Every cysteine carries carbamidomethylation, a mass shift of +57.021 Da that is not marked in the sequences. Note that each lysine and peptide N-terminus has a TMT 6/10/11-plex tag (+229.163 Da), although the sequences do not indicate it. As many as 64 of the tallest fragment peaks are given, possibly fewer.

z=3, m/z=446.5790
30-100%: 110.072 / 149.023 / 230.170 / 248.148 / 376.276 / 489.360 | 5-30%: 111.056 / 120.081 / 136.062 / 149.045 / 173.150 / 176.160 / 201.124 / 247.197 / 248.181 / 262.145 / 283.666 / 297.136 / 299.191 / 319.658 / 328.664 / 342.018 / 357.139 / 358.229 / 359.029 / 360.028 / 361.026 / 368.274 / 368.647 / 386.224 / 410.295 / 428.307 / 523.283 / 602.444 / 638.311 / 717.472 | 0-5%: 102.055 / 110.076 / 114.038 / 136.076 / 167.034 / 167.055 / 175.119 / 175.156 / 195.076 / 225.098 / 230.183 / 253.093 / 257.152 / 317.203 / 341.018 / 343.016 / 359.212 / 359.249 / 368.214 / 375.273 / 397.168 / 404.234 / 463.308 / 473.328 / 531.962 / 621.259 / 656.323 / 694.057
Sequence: S(ph)SHDLLK
Assignment confidence: 65%
Lower-ranked matches: SS(ph)HDLLK (confidence 35%)
The peaks do not settle the modification site.
Protein's organism: Homo sapiens
Fragment ions, assuming the first: 376.276 y1 | 489.360 y2 | 110.072 imm(H) | 230.170 cleaved tag | 319.658 b4-H3PO4(2+) | 602.444 y3 | 386.224 b2-H3PO4 | 717.472 y4 | 262.145 b3-H3PO4(2+) | 638.311 b4-H3PO4 | 368.647 b4(2+) | 523.283 b3-H3PO4 | 253.093 internal-HD | 397.168 b1 | 225.098 internal-SH | 621.259 b3

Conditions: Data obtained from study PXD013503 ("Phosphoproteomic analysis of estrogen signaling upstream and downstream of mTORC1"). The sample derives from Homo sapiens. Sample conditions: strain: MCF-7; material: cells; mixed conditions: estrogen; estrogen plus rapamycin. Mass spectrometer: Q Exactive.